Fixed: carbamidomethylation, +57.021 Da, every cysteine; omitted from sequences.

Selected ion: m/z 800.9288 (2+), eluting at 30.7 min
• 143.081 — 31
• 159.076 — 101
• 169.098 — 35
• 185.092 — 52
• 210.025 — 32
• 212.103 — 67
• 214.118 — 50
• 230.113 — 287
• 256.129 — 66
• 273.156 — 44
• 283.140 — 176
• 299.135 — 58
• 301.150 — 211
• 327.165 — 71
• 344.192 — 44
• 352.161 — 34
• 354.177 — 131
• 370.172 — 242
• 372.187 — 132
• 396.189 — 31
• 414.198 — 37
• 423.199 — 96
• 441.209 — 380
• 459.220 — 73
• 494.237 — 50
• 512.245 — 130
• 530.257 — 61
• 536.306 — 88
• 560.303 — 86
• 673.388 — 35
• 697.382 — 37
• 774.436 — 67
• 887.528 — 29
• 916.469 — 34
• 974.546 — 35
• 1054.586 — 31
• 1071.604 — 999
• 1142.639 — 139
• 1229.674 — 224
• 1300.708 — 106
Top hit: SAAAASAPSLTINAVEK 99%
Mods: none
Formula: C68H117N19O25
Calculated mass: 1599.8468 Da
Mass error: -2.3 ppm
Intensity explained: 86%
Backbone bonds with an ion: 10 of 16
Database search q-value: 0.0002
Protein's organism: Toxoplasma gondii
Measured neutral mass: 1599.843 Da
Stretches of unproven order: S1-A2, S9-L10, N13-K17
Identified fragments: {"143.081": "int(AA)", "159.076": "b2", "169.098": "int(AP)", "185.092": "int(PS)", "212.103": "b3-H2O", "214.118": "int(AAA)", "230.113": "b3", "256.129": "int(SAP)", "273.156": "a4", "283.140": "b4-H2O", "301.150": "b4", "327.165": "int(ASAP)", "344.192": "a5", "354.177": "b5-H2O", "372.187": "b5", "414.198": "int(NAVE)", "441.209": "b6-H2O", "459.220": "b6", "512.245": "b7-H2O", "530.257": "b7", "536.306": "y10++", "560.303": "y5", "673.388": "y6", "774.436": "y7", "974.546": "y9", "1054.586": "y10-NH3", "1071.604": "y10", "1142.639": "y11", "1229.674": "y12", "1300.708": "y13"}

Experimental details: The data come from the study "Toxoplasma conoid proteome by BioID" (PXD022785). Origin (species): Toxoplasma gondii RH. enzyme=trypsin. Spectra from Q Exactive.